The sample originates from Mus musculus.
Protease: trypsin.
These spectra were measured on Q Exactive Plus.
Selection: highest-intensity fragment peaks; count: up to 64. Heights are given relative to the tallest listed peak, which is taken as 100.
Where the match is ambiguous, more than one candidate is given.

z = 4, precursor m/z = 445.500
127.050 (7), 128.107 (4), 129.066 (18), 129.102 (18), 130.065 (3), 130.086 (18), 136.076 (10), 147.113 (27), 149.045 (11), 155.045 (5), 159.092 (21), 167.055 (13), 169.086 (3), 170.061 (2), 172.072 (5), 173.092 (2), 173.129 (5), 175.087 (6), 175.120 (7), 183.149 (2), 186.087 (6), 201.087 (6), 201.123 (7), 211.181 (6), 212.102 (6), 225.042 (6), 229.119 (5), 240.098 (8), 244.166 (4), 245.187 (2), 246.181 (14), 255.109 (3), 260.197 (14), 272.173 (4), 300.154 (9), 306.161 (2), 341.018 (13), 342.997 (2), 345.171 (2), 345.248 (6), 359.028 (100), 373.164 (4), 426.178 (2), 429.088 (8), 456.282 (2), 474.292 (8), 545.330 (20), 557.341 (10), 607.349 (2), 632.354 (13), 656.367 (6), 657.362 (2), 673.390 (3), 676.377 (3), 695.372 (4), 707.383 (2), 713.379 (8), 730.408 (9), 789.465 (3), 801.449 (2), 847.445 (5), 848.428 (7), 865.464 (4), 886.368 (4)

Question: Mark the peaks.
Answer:
| m/z | ion |
|---|---|
| 147.11 | y1+ +K |
| 246.18 | y2+ +V |
| 345.25 | y3+ +V |
| 173.13 | y3++ |
| 474.29 | y4+ +E |
| 545.33 | y5+ +A |
| 673.39 | y6+ +Q |
| 730.41 | y7+ +G |
| 801.45 | y8+ +A |
| 172.07 | b2+ +GN |
| 707.38 | b7+ |
| 129.10 | y1-H2O+ |
| 130.09 | y1-NH3+ |
| 456.28 | y4-H2O+ |
| 656.37 | y6-NH3+ |
| 713.38 | y7-NH3+ |
| 155.05 | b2-NH3+ |
| 255.11 | b3-H2O+ |
| 847.45 | b9-H2O+ |
| 848.43 | b9-NH3+ |
| 300.15 | int AEV |

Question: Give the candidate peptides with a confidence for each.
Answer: GNTALHIASLAGQAEVVK
Match probability: 0.99
Alternative assignments: none in contention

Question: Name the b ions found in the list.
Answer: b2 and b7.